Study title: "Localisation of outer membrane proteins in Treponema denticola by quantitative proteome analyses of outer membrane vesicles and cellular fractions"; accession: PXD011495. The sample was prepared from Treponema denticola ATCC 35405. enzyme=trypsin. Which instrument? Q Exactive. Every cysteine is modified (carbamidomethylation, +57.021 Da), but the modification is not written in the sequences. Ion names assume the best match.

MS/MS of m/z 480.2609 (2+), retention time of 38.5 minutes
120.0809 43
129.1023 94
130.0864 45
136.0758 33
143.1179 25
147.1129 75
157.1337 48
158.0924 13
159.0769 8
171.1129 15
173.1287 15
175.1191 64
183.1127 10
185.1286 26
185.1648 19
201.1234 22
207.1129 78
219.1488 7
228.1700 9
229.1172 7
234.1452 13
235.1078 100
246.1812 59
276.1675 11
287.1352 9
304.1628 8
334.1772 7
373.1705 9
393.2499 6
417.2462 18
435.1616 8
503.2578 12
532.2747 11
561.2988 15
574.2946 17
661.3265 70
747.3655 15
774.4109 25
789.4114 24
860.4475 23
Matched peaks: 175.1191 y1, 304.1628 y2, 417.2462 y3, 532.2747 y4, 789.4114 y7, 860.4475 y8, 171.1129 b2, 158.0924 y1-NH3, 287.1352 y2-NH3, 143.1179 a2
Peptide matches: {"VAGSIDIER": "very strong, 99%"}
PTMs: none; Elemental formula: C40H70N12O15; Intensity explained: 19%; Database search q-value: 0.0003; Organism: Treponema denticola